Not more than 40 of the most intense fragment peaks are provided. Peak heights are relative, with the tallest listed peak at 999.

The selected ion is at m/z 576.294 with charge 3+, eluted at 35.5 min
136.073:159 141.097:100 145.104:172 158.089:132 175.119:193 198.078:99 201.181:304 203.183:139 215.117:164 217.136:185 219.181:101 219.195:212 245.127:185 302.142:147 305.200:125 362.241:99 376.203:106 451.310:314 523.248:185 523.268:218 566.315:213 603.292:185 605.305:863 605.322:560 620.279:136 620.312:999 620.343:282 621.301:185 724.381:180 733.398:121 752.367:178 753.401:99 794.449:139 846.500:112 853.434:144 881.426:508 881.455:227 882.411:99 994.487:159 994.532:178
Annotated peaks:
m/z 175.119: y(1) +R
m/z 523.268: y(5)
m/z 620.312: y(6) +P
m/z 733.398: y(7) +I
m/z 362.241: b(1) +[iTRAQ8plex]-G
m/z 605.322: b(3) +QD
m/z 881.426: b(5) +FE
m/z 994.532: b(6) +L
m/z 215.117: y(2)-NH3
m/z 302.142: y(3)-NH3
m/z 603.292: y(6)-NH3
m/z 853.434: a(5)
Candidates:
#1 [iTRAQ8plex]-GQDFELIPFGSGR - almost certain
Elemental formula: C71[13C]7H119N20[15N]O23
Monoisotopic mass: 1725.8993 Da
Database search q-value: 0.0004
Order not fixed by the main ion series: Q2-D3, F4-E5, F9-G12

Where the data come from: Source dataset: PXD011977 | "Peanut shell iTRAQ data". Source organism: Arachis hypogaea. Sample conditions: run type: fraction series; material: shell; extract: high-pH reversed-phase peptide fraction; itraq channels: mixed treatment conditions. Cleavage enzyme: trypsin. The instrument was TripleTOF 5600.